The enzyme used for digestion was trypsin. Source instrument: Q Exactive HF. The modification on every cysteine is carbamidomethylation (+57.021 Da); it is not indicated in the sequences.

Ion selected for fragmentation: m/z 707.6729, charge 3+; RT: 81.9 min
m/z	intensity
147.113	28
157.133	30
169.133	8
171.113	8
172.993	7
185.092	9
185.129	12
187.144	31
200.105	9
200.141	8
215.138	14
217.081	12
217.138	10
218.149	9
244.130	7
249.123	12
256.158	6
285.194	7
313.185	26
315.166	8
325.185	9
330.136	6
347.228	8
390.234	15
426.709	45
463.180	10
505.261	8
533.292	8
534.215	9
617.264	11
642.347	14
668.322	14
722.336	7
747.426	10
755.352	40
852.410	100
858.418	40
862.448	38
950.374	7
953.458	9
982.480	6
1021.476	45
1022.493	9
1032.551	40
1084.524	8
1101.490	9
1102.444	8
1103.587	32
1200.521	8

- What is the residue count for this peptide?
  Residues: 19.

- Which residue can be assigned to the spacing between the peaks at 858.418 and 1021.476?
  They sit 163.058 apart, and that matches tyrosine (Y) (residue mass 163.063).

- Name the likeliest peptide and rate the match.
  * LGEKDVTDYFTPSYDATAK (prob. 0.99)

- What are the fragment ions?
  852.410: y8, 1021.476: b9, 426.709: y8^2, 755.352: y7, 858.418: b8, 147.113: y1, 390.234: y4, 642.347: b6, 668.322: y6, 217.081: int(TD), 249.123: int(FT), 463.180: int(PSYD), 185.092: int(PS), 953.458: y9, 218.149: y2, 171.113: b2, 505.261: y5, 315.166: int(GEK), 200.141: y2-H2O, 244.130: y5-H2O^2

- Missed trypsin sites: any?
  Yes, 1; the enzyme did not cut after K4.

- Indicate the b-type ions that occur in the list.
  b2, b6, b8 and b9.

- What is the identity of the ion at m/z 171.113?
  The peak at m/z 171.113 is assigned to b2, which represents the first 2 residues (LG), charge 1+.